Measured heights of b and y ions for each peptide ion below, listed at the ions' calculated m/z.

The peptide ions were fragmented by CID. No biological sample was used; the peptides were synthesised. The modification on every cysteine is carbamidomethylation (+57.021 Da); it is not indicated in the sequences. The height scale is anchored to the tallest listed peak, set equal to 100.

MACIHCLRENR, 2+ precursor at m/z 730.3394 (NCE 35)
289.16: 54 [y_2+] / 307.13: 1 [b_5++] / 344.20: 3 [y_5++] / 363.12: 54 [b_3+] /
418.20: 17 [y_3+] / 424.21: 9 [y_6++] / 476.20: 15 [b_4+] / 492.74: 30 [y_7++] /
549.29: 32 [y_8++] / 574.31: 22 [y_4+] / 586.26: 11 [b_9++] / 613.26: 38 [b_5+] /
629.30: 20 [y_9++] / 643.28: 23 [b_10++] / 664.82: 31 [y_10++] / 687.39: 66 [y_5+] /
773.29: 19 [b_6+] / 847.42: 12 [y_6+] / 886.37: 12 [b_7+] / 984.48: 16 [y_7+] /
1042.47: 25 [b_8+] / 1097.56: 4 [y_8+] / 1171.52: 100 [b_9+] / 1257.59: 4 [y_9+] /
1285.56: 45 [b_10+]

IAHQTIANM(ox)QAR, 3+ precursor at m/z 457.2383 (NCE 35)
175.12: 10 [y_1+] / 185.13: 1 [b_2+] / 187.61: 2 [y_3++] / 225.63: 1 [b_4++] /
246.16: 15 [y_2+] / 261.13: 12 [y_4++] / 276.15: 5 [b_5++] / 322.19: 4 [b_3+] /
332.69: 41 [b_6++] / 353.67: 100 [y_6++] / 368.21: 24 [b_7++] / 374.21: 41 [y_3+] /
410.21: 5 [y_7++] / 425.23: 14 [b_8++] / 498.75: 31 [b_9++] / 521.25: 37 [y_4+] /
524.76: 3 [y_9++] / 551.29: 31 [b_5+] / 562.78: 17 [b_10++] / 593.29: 5 [y_10++] /
598.30: 5 [b_11++] / 628.81: 6 [y_11++] / 635.29: 61 [y_5+] / 664.38: 46 [b_6+] /
706.33: 65 [y_6+] / 735.41: 27 [b_7+] / 819.41: 1 [y_7+] / 849.46: 5 [b_8+] /
920.46: 1 [y_8+] / 996.49: 1 [b_9+]

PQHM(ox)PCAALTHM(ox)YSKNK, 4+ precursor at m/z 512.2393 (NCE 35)
147.11: 4 [y_1+] / 182.09: 5 [b_3++] / 195.13: 4 [y_3++] / 213.79: 1 [y_5+++] /
226.12: 18 [b_2+] / 255.61: 21 [b_4++] / 261.16: 13 [y_2+] / 304.14: 6 [b_5++] /
308.48: 4 [y_7+++] / 320.18: 5 [y_5++] / 342.17: 10 [y_8+++] / 363.18: 29 [b_3+] /
384.15: 35 [b_6++] / 389.25: 9 [y_3+] / 393.69: 23 [y_6++] / 420.86: 44 [b_11+++] /
427.22: 11 [y_11+++] / 455.19: 44 [b_8++] / 462.22: 40 [y_7++] / 469.87: 75 [b_12+++] /
476.28: 52 [y_4+] / 553.24: 17 [b_14+++] / 562.25: 44 [b_10++] / 569.29: 17 [y_9++] /
595.93: 19 [b_15+++] / 604.81: 34 [y_10++] / 607.61: 19 [y_15+++] / 630.78: 26 [b_11++] /
633.95: 34 [b_16+++] / 639.35: 31 [y_5+] / 640.33: 100 [y_11++] / 650.30: 21 [y_16+++] /
704.30: 18 [b_12++] / 767.30: 4 [b_6+] / 768.87: 31 [y_13++] / 785.83: 3 [b_13++] /
786.38: 16 [y_6+] / 838.33: 11 [b_7+] / 842.39: 4 [y_14++] / 893.40: 11 [b_15++] /
909.37: 2 [b_8+] / 923.44: 4 [y_7+] / 1123.50: 1 [b_10+] / 1137.57: 1 [y_9+] /
1260.56: 1 [b_11+]

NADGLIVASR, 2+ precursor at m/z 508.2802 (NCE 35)
175.12: 3 [y_1+] / 186.09: 27 [b_2+] / 262.15: 21 [y_2+] / 273.17: 1 [y_5++] /
301.11: 9 [b_3+] / 329.72: 1 [y_6++] / 333.19: 36 [y_3+] / 358.14: 5 [b_4+] /
358.23: 5 [y_7++] / 415.74: 2 [y_8++] / 432.26: 84 [y_4+] / 451.26: 5 [y_9++] /
471.22: 60 [b_5+] / 545.34: 100 [y_5+] / 584.30: 44 [b_6+] / 658.42: 10 [y_6+] /
683.37: 20 [b_7+] / 715.45: 40 [y_7+] / 754.41: 13 [b_8+] / 830.47: 83 [y_8+] /
841.44: 4 [b_9+] / 901.51: 1 [y_9+]

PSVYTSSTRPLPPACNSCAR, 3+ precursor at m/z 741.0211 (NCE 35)
246.16: 1 [y_2+] / 247.11: 1 [y_4++] / 284.16: 8 [b_3+] / 304.13: 1 [y_5++] /
384.15: 2 [y_6++] / 406.19: 1 [y_3+] / 447.22: 6 [b_4+] / 468.19: 5 [y_8++] /
490.25: 7 [b_9++] / 493.22: 4 [y_4+] / 516.72: 45 [y_9++] / 538.77: 3 [b_10++] /
548.27: 5 [b_5+] / 573.26: 3 [y_10++] / 595.31: 17 [b_11++] / 607.26: 4 [y_5+] /
621.79: 7 [y_11++] / 635.30: 10 [b_6+] / 643.84: 6 [b_12++] / 692.37: 5 [b_13++] /
699.84: 10 [y_12++] / 722.34: 33 [b_7+] / 727.89: 5 [b_14++] / 750.36: 11 [y_13++] /
767.29: 3 [y_6+] / 793.88: 36 [y_14++] / 807.90: 3 [b_15++] / 823.38: 2 [b_8+] /
837.40: 67 [y_15++] / 838.33: 13 [y_7+] / 864.92: 4 [b_16++] / 887.92: 100 [y_16++] /
908.44: 2 [b_17++] / 935.38: 14 [y_8+] / 979.48: 8 [b_9+] / 988.45: 1 [b_18++] /
1023.97: 5 [b_19++] / 1032.43: 17 [y_9+] / 1076.54: 1 [b_10+] / 1145.52: 1 [y_10+] /
1189.62: 17 [b_11+] / 1242.57: 5 [y_11+] / 1383.73: 1 [b_13+]